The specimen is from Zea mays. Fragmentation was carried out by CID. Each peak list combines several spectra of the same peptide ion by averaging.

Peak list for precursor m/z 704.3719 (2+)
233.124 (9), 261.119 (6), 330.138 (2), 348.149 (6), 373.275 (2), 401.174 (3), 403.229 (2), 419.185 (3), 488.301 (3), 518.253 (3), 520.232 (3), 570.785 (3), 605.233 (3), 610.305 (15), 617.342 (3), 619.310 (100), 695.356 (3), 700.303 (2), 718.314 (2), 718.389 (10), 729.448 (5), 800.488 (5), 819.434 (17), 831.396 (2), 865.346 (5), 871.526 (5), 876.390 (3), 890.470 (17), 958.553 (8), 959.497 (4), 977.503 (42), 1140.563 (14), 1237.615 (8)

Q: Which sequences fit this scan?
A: GLPYSATTEDIIK [almost certain]

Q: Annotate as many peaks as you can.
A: 233.124 -> internal PY-CO, 261.119 -> internal PY, 330.138 -> internal PYS-H2O, 348.149 -> internal PYS, 373.275 -> y3+, 419.185 -> internal PYSA, 488.301 -> y4+, 518.253 -> b5+, 520.232 -> internal PYSAT, 570.785 -> y10++, 610.305 -> y11-H2O++, 617.342 -> y5+, 619.310 -> y11++, 695.356 -> p-H2O++, 718.389 -> y6+, 819.434 -> y7+, 890.470 -> y8+, 959.497 -> y9-H2O+, 977.503 -> y9+, 1140.563 -> y10+, 1237.615 -> y11+

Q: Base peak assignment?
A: mz=619.310; ion=y11++; description=the last 11 residues (PYSATTEDIIK), charge 2+

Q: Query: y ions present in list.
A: y3, y4, y5, y6, y7, y8, y9, y10 and y11.